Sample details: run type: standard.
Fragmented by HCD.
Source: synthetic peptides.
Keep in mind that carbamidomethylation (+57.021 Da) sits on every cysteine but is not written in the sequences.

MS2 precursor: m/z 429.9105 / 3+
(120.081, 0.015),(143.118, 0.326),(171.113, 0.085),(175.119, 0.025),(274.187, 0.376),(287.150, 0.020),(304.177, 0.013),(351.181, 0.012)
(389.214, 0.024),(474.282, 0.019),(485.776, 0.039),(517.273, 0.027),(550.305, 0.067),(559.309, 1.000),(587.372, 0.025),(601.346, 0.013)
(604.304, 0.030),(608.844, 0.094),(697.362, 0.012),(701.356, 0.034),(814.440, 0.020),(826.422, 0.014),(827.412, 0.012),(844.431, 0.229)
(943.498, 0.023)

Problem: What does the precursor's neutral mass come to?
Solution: The value is 1286.710 Da, the product of (m/z − 1.00728) and 3.

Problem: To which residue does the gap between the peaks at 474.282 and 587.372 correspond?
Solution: The separation is 113.090, consistent with leucine or isoleucine (L/I) at residue mass 113.084.

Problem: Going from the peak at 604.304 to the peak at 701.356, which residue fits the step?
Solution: The difference is 97.052, which corresponds to proline (P), residue mass 97.053.

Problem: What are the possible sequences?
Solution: AVFRLPSQDVR 0.99

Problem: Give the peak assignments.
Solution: {"imm(F)": 120.081, "a(2)": 143.118, "b(2)": 171.113, "y(1)": 175.119, "y(2)": 274.187, "FR internal": 304.177, "y(6) 2+": 351.181, "y(3)": 389.214, "b(4)": 474.282, "y(8) 2+": 485.776, "y(4)": 517.273, "y(9)-H2O 2+": 550.305, "y(9) 2+": 559.309, "b(5)": 587.372, "y(5)": 604.304, "y(10) 2+": 608.844, "y(6)": 701.356, "y(7)": 814.440}

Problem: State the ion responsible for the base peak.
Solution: m/z 559.309 is identified as y(9) 2+, representing the last 9 residues (FRLPSQDVR), charge 2+.